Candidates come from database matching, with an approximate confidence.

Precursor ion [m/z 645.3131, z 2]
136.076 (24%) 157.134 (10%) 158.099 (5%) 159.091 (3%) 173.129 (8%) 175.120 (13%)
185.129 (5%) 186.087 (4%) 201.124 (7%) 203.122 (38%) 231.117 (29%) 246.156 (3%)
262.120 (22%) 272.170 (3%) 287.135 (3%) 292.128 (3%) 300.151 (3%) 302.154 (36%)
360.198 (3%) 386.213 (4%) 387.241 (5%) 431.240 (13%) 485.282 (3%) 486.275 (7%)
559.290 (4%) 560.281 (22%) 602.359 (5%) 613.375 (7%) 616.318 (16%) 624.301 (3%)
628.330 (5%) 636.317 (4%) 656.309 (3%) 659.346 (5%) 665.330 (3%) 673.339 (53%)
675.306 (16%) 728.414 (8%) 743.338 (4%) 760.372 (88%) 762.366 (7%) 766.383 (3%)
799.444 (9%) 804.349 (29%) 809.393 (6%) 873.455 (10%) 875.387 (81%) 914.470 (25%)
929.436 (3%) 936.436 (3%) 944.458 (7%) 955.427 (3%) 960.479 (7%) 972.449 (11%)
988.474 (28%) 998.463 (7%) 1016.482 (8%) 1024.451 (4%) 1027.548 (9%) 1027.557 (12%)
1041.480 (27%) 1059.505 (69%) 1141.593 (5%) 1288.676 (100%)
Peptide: MVAIAEDEAGQR (0.99)
Modified residues: none | Formula: C52H88N16O20S | Calculated mass: 1288.6082 Da | Backbone bonds with an ion: 9 of 11 | Precursor neutral mass: 1288.612 Da | Residues the ladder does not order: M1-V2, G10-Q11
Identified fragments: 157.134 internal AI-CO | 175.120 y1 | 185.129 internal AI | 186.087 internal GQ | 203.122 a2 | 231.117 b2 | 302.154 b3 | 360.198 y3 | 431.240 y4 | 486.275 b5 | 560.281 y5 | 636.317 p-H2O 2+ | 675.306 y6 | 804.349 y7 | 875.387 y8 | 988.474 y9 | 1059.505 y10

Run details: Biological source: Enterobacter cloacae. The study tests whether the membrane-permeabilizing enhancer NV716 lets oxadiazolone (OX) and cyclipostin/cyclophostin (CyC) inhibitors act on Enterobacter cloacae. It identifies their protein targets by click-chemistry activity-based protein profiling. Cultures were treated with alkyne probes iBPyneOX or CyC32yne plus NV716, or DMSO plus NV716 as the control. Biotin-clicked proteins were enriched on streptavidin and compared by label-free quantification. Sample conditions: strain: ATCC 23355; material: cell lysate; extract: streptavidin enrichment of click-labelled proteins. The protein sample was treated with trypsin for digestion. For these measurements the instrument was Q Exactive Plus. Processing: isotope clusters collapsed and converted to charge 1; other peaks left as measured.